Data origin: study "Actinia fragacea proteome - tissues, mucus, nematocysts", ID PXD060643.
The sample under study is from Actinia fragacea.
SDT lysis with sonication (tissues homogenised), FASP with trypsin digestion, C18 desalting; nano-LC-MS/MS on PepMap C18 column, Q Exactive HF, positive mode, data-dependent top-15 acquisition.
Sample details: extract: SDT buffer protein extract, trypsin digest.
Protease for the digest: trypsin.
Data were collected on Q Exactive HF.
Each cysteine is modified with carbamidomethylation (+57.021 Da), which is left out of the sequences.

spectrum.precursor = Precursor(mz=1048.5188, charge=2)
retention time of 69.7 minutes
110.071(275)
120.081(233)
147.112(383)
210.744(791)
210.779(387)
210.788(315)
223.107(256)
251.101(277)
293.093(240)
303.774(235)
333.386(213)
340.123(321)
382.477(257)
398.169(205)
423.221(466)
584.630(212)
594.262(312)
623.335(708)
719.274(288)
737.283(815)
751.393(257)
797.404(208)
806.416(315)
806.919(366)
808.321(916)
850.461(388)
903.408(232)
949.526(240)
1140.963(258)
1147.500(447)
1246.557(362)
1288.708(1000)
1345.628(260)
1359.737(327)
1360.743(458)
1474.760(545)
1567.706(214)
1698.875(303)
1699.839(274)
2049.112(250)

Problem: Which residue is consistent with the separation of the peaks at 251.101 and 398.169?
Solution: The peaks are 147.068 apart, matching phenylalanine (F) with residue mass 147.068.

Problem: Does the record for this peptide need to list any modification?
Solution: No, none.

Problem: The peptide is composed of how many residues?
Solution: A total of 18 residues.

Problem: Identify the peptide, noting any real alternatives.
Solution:
- SYFSHDAPEIVVQSLFEK (very high)

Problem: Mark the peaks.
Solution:
y1 147.112
y3 423.221
y5 623.335
y6 751.393
y7 850.461
y8 949.526
y11 1288.708
y12 1359.737
y13 1474.760
y14^2+ 806.416
b2 251.101
b3 398.169
b6 737.283
b7 808.321
b10 1147.500
b11 1246.557
b12 1345.628
y14-H2O^2+ 797.404
b6-H2O 719.274
a2 223.107
int(SHD) 340.123
imm. H 110.071
imm. F 120.081
y14^2+ 13C 806.919
y12 13C 1360.743

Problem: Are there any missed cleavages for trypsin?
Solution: The peptide contains none.